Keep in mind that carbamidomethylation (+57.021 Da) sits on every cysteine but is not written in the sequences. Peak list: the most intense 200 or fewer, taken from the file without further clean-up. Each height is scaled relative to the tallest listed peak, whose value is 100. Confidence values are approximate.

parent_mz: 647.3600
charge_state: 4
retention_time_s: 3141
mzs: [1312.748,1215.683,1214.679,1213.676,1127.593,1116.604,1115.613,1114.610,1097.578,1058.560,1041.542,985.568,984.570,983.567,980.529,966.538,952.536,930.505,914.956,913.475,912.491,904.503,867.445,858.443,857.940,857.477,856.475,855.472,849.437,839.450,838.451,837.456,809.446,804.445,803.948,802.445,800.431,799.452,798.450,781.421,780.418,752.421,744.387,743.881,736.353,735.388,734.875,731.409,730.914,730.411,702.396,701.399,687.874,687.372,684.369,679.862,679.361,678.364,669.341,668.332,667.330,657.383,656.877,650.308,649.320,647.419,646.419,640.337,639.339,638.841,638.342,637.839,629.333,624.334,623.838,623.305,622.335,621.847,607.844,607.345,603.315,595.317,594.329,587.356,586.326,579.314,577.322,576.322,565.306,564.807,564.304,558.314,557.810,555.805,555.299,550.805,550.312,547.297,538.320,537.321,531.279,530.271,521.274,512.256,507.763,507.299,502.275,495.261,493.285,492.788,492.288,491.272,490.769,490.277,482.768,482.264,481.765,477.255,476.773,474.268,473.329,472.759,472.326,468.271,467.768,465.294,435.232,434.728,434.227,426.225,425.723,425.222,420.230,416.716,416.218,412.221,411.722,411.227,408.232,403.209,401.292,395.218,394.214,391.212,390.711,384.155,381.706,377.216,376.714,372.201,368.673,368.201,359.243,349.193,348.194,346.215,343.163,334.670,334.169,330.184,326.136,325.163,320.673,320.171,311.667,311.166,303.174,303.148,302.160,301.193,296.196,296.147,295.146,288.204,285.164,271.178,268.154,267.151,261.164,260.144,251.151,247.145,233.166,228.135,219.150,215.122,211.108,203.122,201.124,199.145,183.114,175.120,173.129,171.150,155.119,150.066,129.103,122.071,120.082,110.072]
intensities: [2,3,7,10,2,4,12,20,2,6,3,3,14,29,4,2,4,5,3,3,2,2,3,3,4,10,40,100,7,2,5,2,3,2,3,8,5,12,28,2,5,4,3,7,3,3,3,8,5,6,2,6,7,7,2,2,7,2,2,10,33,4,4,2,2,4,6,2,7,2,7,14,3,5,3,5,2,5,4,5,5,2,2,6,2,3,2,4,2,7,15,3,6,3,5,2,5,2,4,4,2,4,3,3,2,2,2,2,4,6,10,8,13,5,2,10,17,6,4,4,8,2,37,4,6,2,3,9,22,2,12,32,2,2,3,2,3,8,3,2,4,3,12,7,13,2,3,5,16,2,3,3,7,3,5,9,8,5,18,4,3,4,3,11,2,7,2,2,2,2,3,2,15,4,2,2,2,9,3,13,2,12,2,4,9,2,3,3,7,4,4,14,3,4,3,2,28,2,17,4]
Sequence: GTGRGTHLSLFFVVMKGPNDALLR
Confidence: 99%
Next best: nothing close
Modified residues: none; Intensity explained: 74%; Bond coverage: 20 of 23; Protein's organism: Homo sapiens; Observed mass: 2585.411 Da; Stretches of unproven order: G1-T2, G3-R4, G5-T6
Peak identities:
ion	m/z
y8	855.472
y8 M+1	856.475
y4	472.326
b7	667.330
b9-H2O^2+	425.222
y9	983.567
y7	798.450
b9^2+	434.227
y10	1114.610
b7^2+	334.169
b10-H2O^2+	481.765
imm. F	120.082
b11^2+	564.304
FF internal	295.146
y1	175.120
b12^2+	637.839
y9 M+1	984.570
b8^2+	390.711
MK internal	260.144
b10^2+	490.769
FFV internal	394.214
y7 M+1	799.452
b9-H2O^2+ M+1	425.723
FV internal	247.145
y10 M+1	1115.613
b10-H2O^2+ M+1	482.264
y9^2+	492.288
b7 M+1	668.332
y11	1213.676
y8 M+2	857.477
FF-CO internal	267.151
b9^2+ M+1	434.728
FVV internal	346.215
FV-CO internal	219.150
y4 M+1	473.329
b10^2+ M+1	491.272
y13^2+ M+2	731.409
b12^2+ M+1	638.342
a7	639.339
LS internal	201.124
b11^2+ M+1	564.807
y11 M+1	1214.679
b13^2+	687.372
b9-H2O	849.437
b8^2+ M+1	391.212
b13^2+ M+1	687.874
y10^2+	557.810
y6	701.399
y5	587.356
y9^2+ M+1	492.788
y13^2+	730.411
FVVM internal	477.255
b11-H2O^2+	555.299
b7^2+ M+1	334.670
SLF internal	348.194
PNDALL internal	624.334
b8	780.418
y13^2+ M+1	730.914
y8-NH3	838.451
y11^2+	607.345
y2	288.204
imm. H	110.072
y22^4+	607.844
FFVV internal	493.285
y3	401.292
LS-H2O internal	183.114
VV internal	199.145
b10	980.529
y12^2+	656.877
a8	752.421
b7-H2O^2+	325.163
VV-CO internal	171.150
y12^2+ M+1	657.383
a10	952.536
b6	530.271
VVM internal	330.184
b8-H2O^2+	381.706
LFF internal	408.232
y10^2+ M+1	558.314
LS-CO internal	173.129
y9 M+2	985.568
y11 M+2	1215.683
b6-H2O	512.256
y14^2+	803.948
b9^2+ M+2	435.232
b9	867.445
b11-H2O^2+ M+1	555.805
FFV internal M+1	395.218
FF internal M+1	296.147
y14^2+ M+1	804.445
y6 M+1	702.396
b10-H2O^2+ M+2	482.768
a7 M+1	640.337
b4	372.201
HL internal	251.151
b7 M+2	669.341
b8 M+1	781.421
y6-NH3	684.369
b12^2+ M+2	638.841
b7-H2O	649.320
LFFV internal	507.299
b9-H2O^2+ M+2	426.225
a9	839.450
b11^2+ M+2	565.306
y9-NH3	966.538
y10-NH3	1097.578
y8-H2O	837.456
a6	502.275
y2-NH3	271.178
b13-H2O^2+	678.364
SLFF internal	495.261
b11	1127.593
FF-CO internal M+1	268.154
b7-NH3	650.308
GPND internal	384.155
y12	1312.748
b6 M+1	531.279

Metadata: Sample organism: Homo sapiens. Which fragmentation method? HCD.